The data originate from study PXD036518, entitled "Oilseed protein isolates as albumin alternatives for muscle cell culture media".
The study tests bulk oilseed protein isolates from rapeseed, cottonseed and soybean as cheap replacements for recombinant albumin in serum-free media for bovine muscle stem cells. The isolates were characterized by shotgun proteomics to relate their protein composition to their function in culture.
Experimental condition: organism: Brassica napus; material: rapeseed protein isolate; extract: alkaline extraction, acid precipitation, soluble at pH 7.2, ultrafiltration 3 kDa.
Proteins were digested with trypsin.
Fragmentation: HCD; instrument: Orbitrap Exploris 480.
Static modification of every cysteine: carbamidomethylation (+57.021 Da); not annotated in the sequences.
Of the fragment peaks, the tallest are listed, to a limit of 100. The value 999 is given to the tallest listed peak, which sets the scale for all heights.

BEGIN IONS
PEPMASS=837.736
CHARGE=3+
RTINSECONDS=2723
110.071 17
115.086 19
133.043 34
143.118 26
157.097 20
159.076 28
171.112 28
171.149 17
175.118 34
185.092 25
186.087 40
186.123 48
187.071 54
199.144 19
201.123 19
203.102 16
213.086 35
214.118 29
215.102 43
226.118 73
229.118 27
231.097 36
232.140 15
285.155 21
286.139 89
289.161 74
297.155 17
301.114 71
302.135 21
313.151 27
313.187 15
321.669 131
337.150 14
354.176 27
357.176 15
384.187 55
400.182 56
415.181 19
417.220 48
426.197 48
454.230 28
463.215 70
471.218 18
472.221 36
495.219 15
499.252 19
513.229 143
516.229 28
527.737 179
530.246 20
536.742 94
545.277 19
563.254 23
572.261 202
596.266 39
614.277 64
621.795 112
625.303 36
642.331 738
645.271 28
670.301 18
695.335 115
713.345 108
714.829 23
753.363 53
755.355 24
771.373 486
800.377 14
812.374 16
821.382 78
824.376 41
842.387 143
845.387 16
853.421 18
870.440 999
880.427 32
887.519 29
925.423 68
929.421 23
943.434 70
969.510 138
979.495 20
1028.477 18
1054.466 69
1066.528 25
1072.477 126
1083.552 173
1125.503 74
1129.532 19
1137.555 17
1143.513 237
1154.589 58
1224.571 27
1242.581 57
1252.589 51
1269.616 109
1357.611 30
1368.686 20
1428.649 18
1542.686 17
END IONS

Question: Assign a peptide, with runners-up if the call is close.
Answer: SPQAETVETEAVDANVVEPQQGGR
Confidence: 0.90
Other possibilities: PSQAETVETEAVDANVVEPQQGGR [0.10]
The peaks leave doubt about the order of one residue pair.

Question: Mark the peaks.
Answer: 143.118: int(AV-28), 157.097: a2, 159.076: int(DA-28), 171.112: int(AV), 171.149: int(VV-28), 175.118: y1, 185.092: b2, 186.087: int(AN), 186.123: int(NV-28), 187.071: int(DA), 199.144: int(VV), 201.123: int(TV), 203.102: int(ET-28), 213.086: int(ET-18), 214.118: int(NV), 215.102: int(VD), 226.118: int(PQ), 229.118: int(VE), 231.097: int(ET), 232.140: y2, 285.155: a3, 286.139: int(AVD), 289.161: y3, 297.155: int(PQA), 301.114: int(DAN), 302.135: int(AET), 313.151: b3, 313.187: int(NVV), 321.669: y6(2+), 354.176: int(PQQ), 357.176: int(AVDA), 384.187: b4, 400.182: int(VDAN), 415.181: int(EAVD), 417.220: y4, 426.197: int(PQAE), 454.230: int(VEPQ), 495.219: b5-18, 513.229: b5, 545.277: y5, 596.266: b6-18, 614.277: b6, 625.303: y6-17, 642.331: y6, 695.335: b7-18, 713.345: b7, 753.363: y7-18, 771.373: y7, 824.376: b8-18, 842.387: b8, 853.421: y8-17, 870.440: y8, 925.423: b9-18, 943.434: b9, 969.510: y9, 1054.466: b10-18, 1066.528: y10-17, 1072.477: b10, 1083.552: y10, 1125.503: b11-18, 1137.555: y11-17, 1143.513: b11, 1154.589: y11, 1224.571: b12-18, 1242.581: b12, 1252.589: y12-17, 1269.616: y12, 1357.611: b13, 1368.686: y13, 1428.649: b14, 1542.686: b15

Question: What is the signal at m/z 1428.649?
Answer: What appears at m/z 1428.649 is b14, namely the first 14 residues (SPQAETVETEAVDA), charge 1+.

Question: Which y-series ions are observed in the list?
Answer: y1, y2, y3, y4, y5, y6, y7, y8, y9, y10, y11, y12 and y13.

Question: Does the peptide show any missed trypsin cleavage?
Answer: Count: 0.